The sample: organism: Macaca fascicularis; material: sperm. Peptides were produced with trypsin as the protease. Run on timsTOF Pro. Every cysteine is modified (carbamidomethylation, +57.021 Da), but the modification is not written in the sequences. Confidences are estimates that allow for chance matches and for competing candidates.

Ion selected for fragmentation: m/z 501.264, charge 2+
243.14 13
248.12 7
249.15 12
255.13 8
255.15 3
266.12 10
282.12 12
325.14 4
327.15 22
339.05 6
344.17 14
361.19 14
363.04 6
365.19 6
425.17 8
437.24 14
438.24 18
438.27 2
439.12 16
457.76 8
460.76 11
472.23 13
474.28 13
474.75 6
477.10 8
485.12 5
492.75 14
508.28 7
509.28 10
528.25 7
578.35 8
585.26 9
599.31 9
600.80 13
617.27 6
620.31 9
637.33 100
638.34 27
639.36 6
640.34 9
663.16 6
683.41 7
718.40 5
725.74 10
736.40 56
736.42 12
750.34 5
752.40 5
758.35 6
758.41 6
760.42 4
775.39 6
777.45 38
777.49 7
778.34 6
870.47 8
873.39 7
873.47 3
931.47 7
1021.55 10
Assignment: AGHVYLWR
Reliability: 99%
PTMs: none
Theoretical neutral mass: 1000.5243 Da
Intensity explained: 31%
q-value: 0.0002
Measured neutral mass: 1000.513 Da
Order not fixed by the main ion series: A1-G2, W7-R8
Identified fragments: y4 637.33, parent-NH3²⁺ 492.75, y2-NH3 344.17, y6²⁺ 437.24, y2 361.19, y3 474.28, y5 736.42, b3 266.12, y4-NH3 620.31, b5 528.25, b3-H2O 248.12, b4 365.19, y6 873.47